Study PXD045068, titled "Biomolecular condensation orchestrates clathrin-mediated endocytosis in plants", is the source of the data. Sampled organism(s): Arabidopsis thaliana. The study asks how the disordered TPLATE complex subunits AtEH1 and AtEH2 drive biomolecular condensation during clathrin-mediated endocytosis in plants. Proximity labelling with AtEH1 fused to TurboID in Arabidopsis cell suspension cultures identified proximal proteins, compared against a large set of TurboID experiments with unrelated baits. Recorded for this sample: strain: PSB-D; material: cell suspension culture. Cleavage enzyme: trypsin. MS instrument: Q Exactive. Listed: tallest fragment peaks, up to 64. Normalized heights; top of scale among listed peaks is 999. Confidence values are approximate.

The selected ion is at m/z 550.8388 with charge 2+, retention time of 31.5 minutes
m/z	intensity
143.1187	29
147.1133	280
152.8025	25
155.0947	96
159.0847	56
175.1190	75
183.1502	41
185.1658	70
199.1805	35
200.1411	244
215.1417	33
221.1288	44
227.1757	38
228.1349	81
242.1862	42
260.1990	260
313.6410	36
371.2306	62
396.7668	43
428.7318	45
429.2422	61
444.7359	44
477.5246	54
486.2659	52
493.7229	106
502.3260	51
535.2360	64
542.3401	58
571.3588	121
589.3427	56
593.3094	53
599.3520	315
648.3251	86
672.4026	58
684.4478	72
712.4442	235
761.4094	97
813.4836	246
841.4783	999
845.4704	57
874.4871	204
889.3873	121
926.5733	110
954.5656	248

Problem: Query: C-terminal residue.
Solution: Lysine (K).

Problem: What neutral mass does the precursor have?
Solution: Mass (neutral) 1099.663 Da, computed as (m/z − 1.00728) × 2.

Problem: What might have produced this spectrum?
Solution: ILRSEIEIK - 98%

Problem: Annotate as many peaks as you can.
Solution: y1 = 147.1133; y2 = 260.1990; y4 = 502.3260; b2 = 227.1757; b5 = 599.3520; b6 = 712.4442; b7 = 841.4783; b8 = 954.5656; y2-H2O = 242.1862; y3-H2O = 371.2306; y7-NH3^2 = 429.2422; a2 = 199.1805; a5 = 571.3588; a7 = 813.4836; a8 = 926.5733; int. LRSE = 486.2659

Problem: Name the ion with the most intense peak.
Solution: Assignment for m/z 841.4783: b7, i.e. the first 7 residues (ILRSEIE), charge 1+.